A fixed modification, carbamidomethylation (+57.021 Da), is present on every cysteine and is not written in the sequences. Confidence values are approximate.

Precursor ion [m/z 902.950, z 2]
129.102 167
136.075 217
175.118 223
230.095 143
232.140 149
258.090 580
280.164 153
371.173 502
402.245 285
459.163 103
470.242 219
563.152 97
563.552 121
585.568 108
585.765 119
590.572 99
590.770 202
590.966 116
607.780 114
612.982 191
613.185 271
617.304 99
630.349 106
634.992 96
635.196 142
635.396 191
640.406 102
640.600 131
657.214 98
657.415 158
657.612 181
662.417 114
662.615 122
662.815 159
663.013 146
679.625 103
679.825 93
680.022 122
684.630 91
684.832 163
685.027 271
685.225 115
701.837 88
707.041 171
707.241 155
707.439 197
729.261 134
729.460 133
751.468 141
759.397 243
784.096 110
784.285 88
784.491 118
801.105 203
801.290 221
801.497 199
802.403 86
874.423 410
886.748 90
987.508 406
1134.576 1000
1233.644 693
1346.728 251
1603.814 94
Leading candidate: NSPCIVFIDEIDAVGR, 99%
Molecular formula: C78H125N21O26S | Monoisotopic mass: 1803.8825 Da | Matched intensity: 39% | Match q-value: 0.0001 | Measured neutral mass: 1803.885 Da
Ion assignments:
m/z 1134.576: y_10
m/z 1233.644: y_11
m/z 371.173: internal-PCI
m/z 874.423: y_8
m/z 987.508: y_9
m/z 402.245: y_4
m/z 1346.728: y_12
m/z 759.397: y_7
m/z 175.118: y_1
m/z 470.242: internal-PCIV
m/z 232.140: y_2
m/z 630.349: y_6
m/z 459.163: b_4
m/z 1603.814: y_14
m/z 802.403: y_14++

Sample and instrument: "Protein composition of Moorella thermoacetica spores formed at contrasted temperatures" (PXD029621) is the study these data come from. Organism of origin: Moorella thermoacetica ATCC 39073. Sample conditions: strain: ATCC 39073; material: spores; treatment: sporulation at 55 °C; medium: meat liver agar; extract: total spore protein extract. Enzymatic digestion was performed using trypsin. Which instrument and fragmentation? Exactive Plus and HCD.